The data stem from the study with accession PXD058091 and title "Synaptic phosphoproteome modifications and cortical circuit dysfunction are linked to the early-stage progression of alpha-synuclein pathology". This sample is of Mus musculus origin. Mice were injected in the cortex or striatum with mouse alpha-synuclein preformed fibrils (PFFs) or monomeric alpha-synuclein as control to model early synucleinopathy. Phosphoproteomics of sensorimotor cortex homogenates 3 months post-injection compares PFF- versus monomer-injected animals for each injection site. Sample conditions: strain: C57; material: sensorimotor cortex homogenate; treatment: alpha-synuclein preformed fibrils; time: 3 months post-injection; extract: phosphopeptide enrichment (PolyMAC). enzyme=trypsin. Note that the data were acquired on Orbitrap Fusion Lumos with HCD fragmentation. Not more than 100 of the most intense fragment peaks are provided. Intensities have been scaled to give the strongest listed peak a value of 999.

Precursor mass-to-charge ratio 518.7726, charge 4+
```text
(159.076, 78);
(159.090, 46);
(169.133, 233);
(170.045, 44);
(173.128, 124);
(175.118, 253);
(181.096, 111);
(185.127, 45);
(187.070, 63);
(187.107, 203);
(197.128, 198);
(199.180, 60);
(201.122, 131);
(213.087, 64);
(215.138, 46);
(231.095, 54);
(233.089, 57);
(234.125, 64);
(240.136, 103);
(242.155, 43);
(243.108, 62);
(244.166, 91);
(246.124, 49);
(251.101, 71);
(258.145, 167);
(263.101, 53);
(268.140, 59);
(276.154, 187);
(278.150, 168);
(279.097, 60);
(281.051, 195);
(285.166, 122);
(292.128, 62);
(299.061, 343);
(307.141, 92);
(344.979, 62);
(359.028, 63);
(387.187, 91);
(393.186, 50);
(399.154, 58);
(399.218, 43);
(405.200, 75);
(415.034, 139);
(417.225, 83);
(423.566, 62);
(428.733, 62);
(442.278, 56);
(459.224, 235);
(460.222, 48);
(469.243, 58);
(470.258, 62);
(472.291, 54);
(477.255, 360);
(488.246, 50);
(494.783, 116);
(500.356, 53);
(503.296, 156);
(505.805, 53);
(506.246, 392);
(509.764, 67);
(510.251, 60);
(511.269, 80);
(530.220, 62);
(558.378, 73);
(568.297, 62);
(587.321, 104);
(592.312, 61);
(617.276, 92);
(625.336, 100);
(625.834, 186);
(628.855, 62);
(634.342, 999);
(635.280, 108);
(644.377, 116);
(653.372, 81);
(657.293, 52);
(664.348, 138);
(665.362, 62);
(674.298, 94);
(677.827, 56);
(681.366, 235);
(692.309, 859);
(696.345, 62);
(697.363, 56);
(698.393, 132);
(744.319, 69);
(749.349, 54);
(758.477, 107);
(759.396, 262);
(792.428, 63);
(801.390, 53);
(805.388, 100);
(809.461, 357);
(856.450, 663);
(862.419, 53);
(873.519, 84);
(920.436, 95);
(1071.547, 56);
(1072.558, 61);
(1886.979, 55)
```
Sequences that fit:
- QRPEGIKPVFDLGETEEK - 99%
PTMs: none; Elemental formula: C91H146N24O31; Theoretical neutral mass: 2071.0586 Da; Share of listed intensity explained: 43%; Source protein: MAP kinase-activating death domain protein (Madd, Q80U28); Taxon: Mus musculus
Assigned peaks: 258.145: y2-H2O | 268.140: b2-NH3 | 276.154: y2 | 285.166: b2 | 387.187: y3-H2O | 405.200: y3 | 459.224: int PVFD | 472.291: int KPVF | 494.783: b9-NH3^2 | 503.296: b9^2 | 506.246: y4 | 511.269: b4 | 617.276: y5-H2O | 625.336: b11-H2O^2 | 625.834: b11-NH3^2 | 634.342: b11^2 | 635.280: y5 | 653.372: a6 | 664.348: b6-NH3 | 674.298: y6-H2O | 681.366: b6 | 692.309: y6 | 696.345: y12^2 | 792.428: b7-NH3 | 805.388: y7 | 809.461: b7 | 920.436: y8